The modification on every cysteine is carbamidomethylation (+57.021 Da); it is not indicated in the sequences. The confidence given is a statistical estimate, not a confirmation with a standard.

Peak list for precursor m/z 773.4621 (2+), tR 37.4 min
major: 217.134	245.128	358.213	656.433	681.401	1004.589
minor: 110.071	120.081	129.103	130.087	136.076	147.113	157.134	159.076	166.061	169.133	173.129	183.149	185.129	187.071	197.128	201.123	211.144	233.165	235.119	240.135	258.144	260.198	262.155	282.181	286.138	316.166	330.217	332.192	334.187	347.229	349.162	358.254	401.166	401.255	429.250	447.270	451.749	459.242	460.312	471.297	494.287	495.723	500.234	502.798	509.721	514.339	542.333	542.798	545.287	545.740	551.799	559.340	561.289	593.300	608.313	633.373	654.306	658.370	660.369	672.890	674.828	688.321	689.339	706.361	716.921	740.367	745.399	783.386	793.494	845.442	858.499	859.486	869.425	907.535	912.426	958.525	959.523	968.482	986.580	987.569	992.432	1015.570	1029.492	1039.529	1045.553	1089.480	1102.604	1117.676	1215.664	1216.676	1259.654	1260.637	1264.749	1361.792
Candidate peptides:
  LAPFLPNHPVISLK, probability 99%
PTMs: none
Monoisotopic mass: 1544.9079 Da
Matched intensity: 75%
Peak labels: 147.113 (y1), 260.198 (y2), 347.229 (y3), 460.312 (y4), 656.433 (y6), 793.494 (y7), 907.535 (y8), 1004.589 (y9), 502.798 (y9++), 1117.676 (y10), 559.340 (y10++), 1264.749 (y11), 1361.792 (y12), 681.401 (y12++), 716.921 (y13++), 185.129 (b2), 282.181 (b3), 429.250 (b4), 542.333 (b5), 129.103 (y1-H2O), 130.087 (y1-NH3), 986.580 (y9-H2O), 987.569 (y9-NH3), 494.287 (y9-NH3++), 672.890 (y12-NH3++), 157.134 (a2), 401.255 (a4), 514.339 (a5), 169.133 (internal PV-CO), 173.129 (internal IS-CO), 183.149 (internal LP-CO), 197.128 (internal PV), 201.123 (internal IS), 211.144 (internal LP), 217.134 (internal PF-CO), 235.119 (internal HP), 245.128 (internal PF), 316.166 (internal APF), 334.187 (internal HPV), 349.162 (internal PNH), 358.213 (internal PFL), 447.270 (internal HPVI), 545.287 (internal PNHPV), 658.370 (internal PNHPVI), 110.071 (immonium H), 120.081 (immonium F)

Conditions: The sample was prepared from Homo sapiens. Experimental condition: run type: fraction series; strain: Hep3B; material: cells; health: hepatocellular carcinoma; method: Q Exactive, data-dependent LC-MS/MS; fraction: fraction 20. Frag. method: HCD.